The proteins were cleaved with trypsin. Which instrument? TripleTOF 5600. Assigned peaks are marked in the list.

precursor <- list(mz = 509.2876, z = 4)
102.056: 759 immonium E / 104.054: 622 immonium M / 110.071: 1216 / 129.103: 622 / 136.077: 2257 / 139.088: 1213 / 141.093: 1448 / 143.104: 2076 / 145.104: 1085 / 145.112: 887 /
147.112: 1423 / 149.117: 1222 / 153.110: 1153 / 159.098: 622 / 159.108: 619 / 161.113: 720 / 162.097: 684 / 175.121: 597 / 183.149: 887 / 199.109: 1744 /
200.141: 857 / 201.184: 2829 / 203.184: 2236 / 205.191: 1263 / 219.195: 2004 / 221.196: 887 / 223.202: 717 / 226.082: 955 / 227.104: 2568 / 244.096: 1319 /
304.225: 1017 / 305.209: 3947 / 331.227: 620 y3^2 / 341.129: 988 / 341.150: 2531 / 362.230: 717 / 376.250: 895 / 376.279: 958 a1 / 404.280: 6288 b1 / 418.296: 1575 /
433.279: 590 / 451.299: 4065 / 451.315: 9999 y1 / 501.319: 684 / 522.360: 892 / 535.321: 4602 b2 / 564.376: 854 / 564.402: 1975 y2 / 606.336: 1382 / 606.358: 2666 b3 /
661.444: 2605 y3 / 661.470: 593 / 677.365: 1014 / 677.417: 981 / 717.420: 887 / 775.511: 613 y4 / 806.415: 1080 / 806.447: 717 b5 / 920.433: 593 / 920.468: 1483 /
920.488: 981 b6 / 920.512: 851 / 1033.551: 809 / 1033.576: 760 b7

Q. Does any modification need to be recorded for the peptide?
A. Yes. On the peptide: an iTRAQ 8-plex tag on the N-terminus and an iTRAQ 8-plex tag on K13.

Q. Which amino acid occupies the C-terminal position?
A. Lysine (K)

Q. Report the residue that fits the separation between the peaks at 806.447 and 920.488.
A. The step is 114.041; asparagine (N) has residue mass 114.043 and matches it.

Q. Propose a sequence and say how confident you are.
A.
1. [+304.2054]-VMAAENIPENPLK[+304.2054] [0.99]

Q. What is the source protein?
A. Signal transducer and activator of transcription (STAT1, A0ABI7ZKF4), residues 788 to 800.

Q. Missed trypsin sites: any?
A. No, none.

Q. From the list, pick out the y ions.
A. y1, y2, y3 and y4.